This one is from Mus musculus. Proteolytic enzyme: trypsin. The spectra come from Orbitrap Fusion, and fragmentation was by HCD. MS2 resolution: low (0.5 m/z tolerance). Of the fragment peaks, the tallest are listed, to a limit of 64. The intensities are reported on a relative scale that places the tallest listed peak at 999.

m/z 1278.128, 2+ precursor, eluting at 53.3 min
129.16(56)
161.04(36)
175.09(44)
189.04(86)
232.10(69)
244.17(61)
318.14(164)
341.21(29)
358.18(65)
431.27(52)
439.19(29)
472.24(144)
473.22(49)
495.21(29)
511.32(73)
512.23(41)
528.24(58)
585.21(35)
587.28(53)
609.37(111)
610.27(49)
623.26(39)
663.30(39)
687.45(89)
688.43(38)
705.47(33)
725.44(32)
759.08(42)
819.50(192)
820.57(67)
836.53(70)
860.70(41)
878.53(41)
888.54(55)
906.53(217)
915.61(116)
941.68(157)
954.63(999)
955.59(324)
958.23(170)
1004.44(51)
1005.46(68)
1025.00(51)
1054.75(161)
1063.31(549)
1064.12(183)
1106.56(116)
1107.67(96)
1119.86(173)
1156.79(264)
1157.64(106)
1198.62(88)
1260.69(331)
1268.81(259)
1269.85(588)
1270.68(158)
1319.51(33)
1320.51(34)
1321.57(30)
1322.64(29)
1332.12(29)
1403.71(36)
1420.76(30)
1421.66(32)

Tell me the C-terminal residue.
Lysine, i.e. K.

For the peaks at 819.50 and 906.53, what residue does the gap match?
A difference of 87.03 is observed; it matches serine (S), residue mass 87.03.

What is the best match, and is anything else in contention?
GMELPIGQDGHQWTVSPLHNNPK, probability 99%

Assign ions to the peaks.
y2 244.17
y3 358.18
y4 472.24
y5 609.37
y7 819.50
y8 906.53
y10 1106.56
y12 1420.76
y17 2+ 958.23
y19 2+ 1063.31
y20 2+ 1119.86
b2 189.04
b3 318.14
b4 431.27
b5 528.24
b21 2+ 1156.79
y1-H2O 129.16
y3-NH3 341.21
y6-NH3 705.47
y8-H2O 888.54
y12-NH3 1403.71
b6-H2O 623.26
a2 161.04
a13 1421.66
y4 isotope 473.22
y5 isotope 610.27
y7 isotope 820.57
y10 isotope 1107.67